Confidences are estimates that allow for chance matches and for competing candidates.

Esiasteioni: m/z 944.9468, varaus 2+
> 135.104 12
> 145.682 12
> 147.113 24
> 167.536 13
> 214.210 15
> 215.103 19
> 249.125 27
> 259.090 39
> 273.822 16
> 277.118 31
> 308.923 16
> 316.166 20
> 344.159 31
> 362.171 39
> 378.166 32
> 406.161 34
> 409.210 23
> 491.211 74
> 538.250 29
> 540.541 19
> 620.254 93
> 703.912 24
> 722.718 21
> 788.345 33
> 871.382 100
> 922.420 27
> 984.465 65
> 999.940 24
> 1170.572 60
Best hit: (ac)-ATFEEVSVLGFEEFDK 99%
Mods: acetylation on the N-terminus
Molecular formula: C87H125N17O30
Monoisotopic mass: 1887.8778 Da
Mass error: +0.6 ppm
Protein match: Thioredoxin domain-containing protein 17 (Txndc17, Q9CQM5)
Protein's organism: Mus musculus
Ions assigned: 871.382 y7 | 620.254 b5 | 491.211 b4 | 984.465 y8 | 1170.572 y10 | 362.171 b3 | 259.090 internal-EE | 406.161 internal-FEE | 788.345 b7-H2O | 378.166 internal-TFE | 277.118 internal-FE | 344.159 b3-H2O | 538.250 y4 | 249.125 internal-TF | 147.113 y1 | 409.210 y3 | 215.103 b2

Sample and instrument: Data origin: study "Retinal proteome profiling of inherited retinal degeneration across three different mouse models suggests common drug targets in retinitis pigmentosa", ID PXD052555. Species of origin: Mus musculus. Sample details: material: retina; genotype: wild type; health: healthy; time: postnatal day 38; setting: dark rearing to postnatal day 28, then cyclic light rearing for 9 days; sex: female. Enzyme: trypsin. These are HCD spectra acquired on Q Exactive.